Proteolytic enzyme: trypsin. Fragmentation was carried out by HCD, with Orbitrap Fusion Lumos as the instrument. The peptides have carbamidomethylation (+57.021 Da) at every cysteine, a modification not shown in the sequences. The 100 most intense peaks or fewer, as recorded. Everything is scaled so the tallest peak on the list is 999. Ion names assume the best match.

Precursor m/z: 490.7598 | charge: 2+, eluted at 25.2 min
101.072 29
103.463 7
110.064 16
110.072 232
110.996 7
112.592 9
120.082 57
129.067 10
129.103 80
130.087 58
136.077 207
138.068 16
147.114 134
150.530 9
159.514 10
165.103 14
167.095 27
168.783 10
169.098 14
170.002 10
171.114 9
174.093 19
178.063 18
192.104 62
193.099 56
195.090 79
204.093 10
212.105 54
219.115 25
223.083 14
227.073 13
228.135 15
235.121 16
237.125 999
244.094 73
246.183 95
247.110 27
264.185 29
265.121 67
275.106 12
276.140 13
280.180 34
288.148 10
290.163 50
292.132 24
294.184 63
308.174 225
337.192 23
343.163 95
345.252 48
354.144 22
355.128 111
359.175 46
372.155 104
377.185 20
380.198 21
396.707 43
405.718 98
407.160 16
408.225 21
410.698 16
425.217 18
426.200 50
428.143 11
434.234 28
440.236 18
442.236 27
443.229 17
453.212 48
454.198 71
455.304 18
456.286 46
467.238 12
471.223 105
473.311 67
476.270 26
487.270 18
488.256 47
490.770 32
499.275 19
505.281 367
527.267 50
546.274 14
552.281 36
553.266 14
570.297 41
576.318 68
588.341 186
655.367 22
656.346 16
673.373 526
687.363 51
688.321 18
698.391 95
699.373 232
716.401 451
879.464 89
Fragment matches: y1 (147.114), y2 (246.183), y3 (345.252), y4 (473.311), y5 (588.341), y6 (716.401), y7 (879.464), y7(2+) (440.236), b2 (265.121), y1-18 (129.103), y1-17 (130.087), y4-18 (455.304), y4-17 (456.286), y6-18 (698.391), y6-17 (699.373), b2-18 (247.110), a2 (237.125), int(QV) (228.135), int(QD) (244.094), int(YQ) (292.132), int(DQV) (343.163), int(QDQ) (372.155), int(YQD) (407.160), int(DQVV) (442.236), int(QDQV) (471.223), immonium Q (101.072), immonium Y (136.077)
Peptide candidates: {"TYQDQVVK": 0.99}
PTMs: none
Chemical formula: C43H69N11O15
Monoisotopic mass: 979.4975 Da
Intensity explained: 51%
Measured neutral mass: 979.505 Da
Stretches of unproven order: none
Another precursor seems to contribute: IGHPAPNFK (2+, m/z 490.77): b2 (171.114), y2 (294.184), b3 (308.174), y3 (408.225), y4 (505.281), y5 (576.318), y6 (673.373), b7 (687.363)